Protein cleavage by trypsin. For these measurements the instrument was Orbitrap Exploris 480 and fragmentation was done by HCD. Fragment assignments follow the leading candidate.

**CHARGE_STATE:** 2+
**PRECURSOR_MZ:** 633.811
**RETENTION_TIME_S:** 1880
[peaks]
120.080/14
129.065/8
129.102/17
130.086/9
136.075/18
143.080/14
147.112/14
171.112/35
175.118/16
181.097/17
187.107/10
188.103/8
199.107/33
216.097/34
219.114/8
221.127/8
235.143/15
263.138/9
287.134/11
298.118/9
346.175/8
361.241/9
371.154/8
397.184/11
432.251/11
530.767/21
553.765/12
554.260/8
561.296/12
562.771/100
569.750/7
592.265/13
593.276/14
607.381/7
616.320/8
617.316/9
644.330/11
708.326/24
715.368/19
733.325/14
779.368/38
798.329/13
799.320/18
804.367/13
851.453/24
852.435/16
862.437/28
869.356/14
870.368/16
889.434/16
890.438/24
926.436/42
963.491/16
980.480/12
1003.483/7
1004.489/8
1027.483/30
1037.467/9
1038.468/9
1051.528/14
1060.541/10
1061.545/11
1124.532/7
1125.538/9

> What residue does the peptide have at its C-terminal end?
R, arginine.

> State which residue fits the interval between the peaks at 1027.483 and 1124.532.
A difference of 97.049 is observed; it matches proline (P), residue mass 97.053.

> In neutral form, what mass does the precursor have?
1265.607 Da, i.e. (m/z − 1.00728) × 2.

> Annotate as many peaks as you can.
175.118: y(1) +R, 432.251: y(4) +SLG, 561.296: y(5) +E, 708.326: y(6) +M[Oxidation], 779.368: y(7) +A, 926.436: y(8) +F, 1027.483: y(9) +T, 1124.532: y(10) +P, 562.771: y(10)++, 143.080: b(2) +AA, 644.330: y(6)-CH4SO, 715.368: y(7)-CH4SO, 862.437: y(8)-CH4SO, 1060.541: y(10)-CH4SO, 553.765: y(10)-H2O++, 554.260: y(10)-NH3++, 346.175: int PTF, 120.080: immonium F, 1061.545: y(10)-CH4SO isotope, 1125.538: y(10) isotope

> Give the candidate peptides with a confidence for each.
- AAPTFAM[Oxidation]ESLGR (99%)

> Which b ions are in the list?
b2.

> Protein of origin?
Eukaryotic translation initiation factor 3 30 kDa subunit (eif-3.j, Q9XWP7), residues 48 to 59.

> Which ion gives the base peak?
m/z: 562.771 | Ion: y(10)++ | Description: the last 10 residues (PTFAMESLGR), charge 2+